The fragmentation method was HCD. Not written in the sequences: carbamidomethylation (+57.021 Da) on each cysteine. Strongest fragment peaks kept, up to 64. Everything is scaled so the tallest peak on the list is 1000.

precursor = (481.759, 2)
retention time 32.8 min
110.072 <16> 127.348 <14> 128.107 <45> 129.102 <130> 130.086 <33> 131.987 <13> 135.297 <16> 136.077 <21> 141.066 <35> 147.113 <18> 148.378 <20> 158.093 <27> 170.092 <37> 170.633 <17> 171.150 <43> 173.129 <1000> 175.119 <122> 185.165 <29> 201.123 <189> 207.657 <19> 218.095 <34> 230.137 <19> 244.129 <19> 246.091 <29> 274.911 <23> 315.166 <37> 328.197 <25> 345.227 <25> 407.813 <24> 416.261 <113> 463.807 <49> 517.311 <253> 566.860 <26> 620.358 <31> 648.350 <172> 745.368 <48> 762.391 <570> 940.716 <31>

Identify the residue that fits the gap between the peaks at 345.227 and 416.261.
Measured gap 71.034 versus residue mass 71.037: a match to alanine (A).

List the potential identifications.
TVNMTAAVR (confident, 99%)

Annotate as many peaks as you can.
158.093 = y(1)-NH3; 173.129 = a(2); 175.119 = y(1); 201.123 = b(2); 218.095 = int. NM-CO; 244.129 = int. TAA; 246.091 = int. NM; 315.166 = b(3); 328.197 = y(3)-NH3; 345.227 = y(3); 416.261 = y(4); 517.311 = y(5); 648.350 = y(6); 745.368 = y(7)-NH3; 762.391 = y(7)

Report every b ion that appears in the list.
b2 and b3.

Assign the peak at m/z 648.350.
m/z 648.350 = y(6); the last 6 residues (MTAAVR), charge 1+.

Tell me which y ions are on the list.
y1, y3, y4, y5, y6 and y7.

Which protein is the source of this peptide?
Zinc finger protein neuro-d4 (DPF1, Q92782), residues 308 to 316.